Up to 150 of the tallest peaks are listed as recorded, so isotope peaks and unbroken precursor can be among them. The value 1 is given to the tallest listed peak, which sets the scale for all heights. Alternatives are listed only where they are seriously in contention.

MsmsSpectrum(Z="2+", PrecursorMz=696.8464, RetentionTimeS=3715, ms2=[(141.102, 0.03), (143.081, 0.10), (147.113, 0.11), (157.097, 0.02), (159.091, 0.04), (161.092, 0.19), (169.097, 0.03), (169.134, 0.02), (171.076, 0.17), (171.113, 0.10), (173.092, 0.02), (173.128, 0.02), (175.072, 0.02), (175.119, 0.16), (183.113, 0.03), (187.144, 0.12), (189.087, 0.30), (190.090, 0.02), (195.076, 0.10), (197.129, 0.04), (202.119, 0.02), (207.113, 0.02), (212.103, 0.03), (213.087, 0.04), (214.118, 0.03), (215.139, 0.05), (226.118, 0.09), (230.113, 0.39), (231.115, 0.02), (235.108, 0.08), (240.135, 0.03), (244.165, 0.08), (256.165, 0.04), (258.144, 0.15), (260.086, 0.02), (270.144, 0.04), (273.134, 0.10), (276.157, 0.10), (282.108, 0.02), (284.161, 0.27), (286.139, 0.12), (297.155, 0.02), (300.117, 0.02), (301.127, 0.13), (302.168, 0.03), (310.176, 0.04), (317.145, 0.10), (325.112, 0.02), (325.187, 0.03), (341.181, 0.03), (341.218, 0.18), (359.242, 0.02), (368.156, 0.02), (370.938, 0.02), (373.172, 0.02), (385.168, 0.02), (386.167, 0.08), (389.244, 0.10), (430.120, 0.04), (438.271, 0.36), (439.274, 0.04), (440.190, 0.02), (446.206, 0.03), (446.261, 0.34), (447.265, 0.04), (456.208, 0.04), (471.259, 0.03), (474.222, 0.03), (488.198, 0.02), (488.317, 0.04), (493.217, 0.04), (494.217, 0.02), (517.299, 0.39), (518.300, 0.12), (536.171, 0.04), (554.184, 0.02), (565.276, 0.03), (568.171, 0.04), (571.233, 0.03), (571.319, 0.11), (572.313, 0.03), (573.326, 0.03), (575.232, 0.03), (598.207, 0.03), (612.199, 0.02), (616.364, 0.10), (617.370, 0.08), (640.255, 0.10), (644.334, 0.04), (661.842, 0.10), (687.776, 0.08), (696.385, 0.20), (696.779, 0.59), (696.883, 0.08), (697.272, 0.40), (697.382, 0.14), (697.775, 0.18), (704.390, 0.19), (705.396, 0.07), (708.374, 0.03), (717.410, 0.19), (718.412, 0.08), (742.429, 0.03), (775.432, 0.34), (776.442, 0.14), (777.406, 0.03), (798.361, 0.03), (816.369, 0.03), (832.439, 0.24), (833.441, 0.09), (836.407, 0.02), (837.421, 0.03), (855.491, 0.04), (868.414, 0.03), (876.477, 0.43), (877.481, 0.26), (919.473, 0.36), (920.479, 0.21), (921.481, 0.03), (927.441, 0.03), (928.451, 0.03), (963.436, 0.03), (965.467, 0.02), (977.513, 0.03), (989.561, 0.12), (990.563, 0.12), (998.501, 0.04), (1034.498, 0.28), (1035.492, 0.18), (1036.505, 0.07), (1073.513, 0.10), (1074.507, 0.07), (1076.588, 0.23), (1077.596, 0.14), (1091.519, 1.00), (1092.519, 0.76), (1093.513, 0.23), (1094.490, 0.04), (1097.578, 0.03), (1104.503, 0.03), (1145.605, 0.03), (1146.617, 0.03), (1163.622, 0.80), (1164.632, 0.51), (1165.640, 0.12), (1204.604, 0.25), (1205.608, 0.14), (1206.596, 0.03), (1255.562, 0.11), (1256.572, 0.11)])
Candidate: STLGDSDTVAGLEK
Probability: 0.99
Not ruled out: none
Formula: C57H97N15O25; Calculated monoisotopic mass: 1391.6780 Da; Error: +0.2 ppm; Share of listed intensity explained: 43%; Bond coverage: 12 of 13; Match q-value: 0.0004; Measured neutral mass: 1391.678 Da; Order not shown by the fragments: S1-T2
Assignments:
y1	147.113
a2	161.092
b2-H2O	171.076
LG internal	171.113
TL-CO internal	187.144
b2	189.087
b2 isotope	190.090
TL-H2O internal	197.129
TL internal	215.139
y2-H2O	258.144
GDS internal	260.086
y2	276.157
b3-H2O	284.161
LGD internal	286.139
b3	302.168
b4-H2O	341.181
VAGL internal	341.218
LGDS internal	373.172
y3	389.244
y4	446.261
y4 isotope	447.265
b5-H2O	456.208
b5	474.222
y5	517.299
y5 isotope	518.300
y6	616.364
y7	717.410
y7 isotope	718.412
y8	832.439
y8 isotope	833.441
y9	919.473
y9 isotope	920.479
y9 2nd isotope	921.481
y10	1034.498
y10 isotope	1035.492
y11-H2O	1073.513
y11-H2O isotope	1074.507
y11	1091.519
y11 isotope	1092.519
y11 2nd isotope	1093.513
y12	1204.604
y12 isotope	1205.608

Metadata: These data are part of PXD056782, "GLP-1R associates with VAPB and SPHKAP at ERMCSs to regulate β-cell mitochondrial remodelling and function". Sample from Rattus norvegicus. Enzyme: trypsin. Setup: Q Exactive, HCD.